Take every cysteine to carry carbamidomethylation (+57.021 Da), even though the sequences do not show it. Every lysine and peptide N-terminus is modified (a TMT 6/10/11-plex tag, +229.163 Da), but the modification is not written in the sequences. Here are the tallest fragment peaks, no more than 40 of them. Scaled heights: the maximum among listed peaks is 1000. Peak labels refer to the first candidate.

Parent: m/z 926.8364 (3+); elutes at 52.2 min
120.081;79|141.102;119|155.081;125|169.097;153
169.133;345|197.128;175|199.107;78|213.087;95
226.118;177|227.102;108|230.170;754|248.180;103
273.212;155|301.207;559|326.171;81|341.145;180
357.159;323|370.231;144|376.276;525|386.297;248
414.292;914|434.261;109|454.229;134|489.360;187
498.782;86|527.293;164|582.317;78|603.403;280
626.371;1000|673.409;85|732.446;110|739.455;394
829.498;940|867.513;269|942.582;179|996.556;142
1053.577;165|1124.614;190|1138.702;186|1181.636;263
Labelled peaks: 141.102 internal-PA-CO; 155.081 internal-GP; 169.097 internal-PA; 169.133 internal-PV-CO; 197.128 internal-PV; 199.107 internal-PE-CO; 213.087 internal-PD; 226.118 internal-AGP; 227.102 internal-PE; 230.170 whole tag; 273.212 a1; 301.207 b1; 326.171 internal-IPD; 341.145 internal-PEN; 357.159 internal-CPV; 376.276 y1; 386.297 a2; 414.292 b2; 454.229 internal-PDLQ; 489.360 y2; 603.403 y3; 626.371 b4; 732.446 y4; 739.455 b5; 829.498 y5; 867.513 b6; 942.582 y6; 996.556 b7; 1053.577 b8; 1124.614 b9; 1138.702 y8; 1181.636 b10
Possible peptides: {"AIPDLQEGAGPAMCPVLPENLK": "99%"}
Matched intensity: 92%; Cleavages seen: 16 of 21; Order not fixed by the main ion series: P3-D4, P11-C14, P15-V16

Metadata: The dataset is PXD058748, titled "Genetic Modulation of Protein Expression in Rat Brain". Organism(s): Rattus norvegicus. Sample details: material: whole brain. Proteins were cut into peptides with trypsin. The spectra come from Orbitrap Fusion, and fragmentation was by HCD.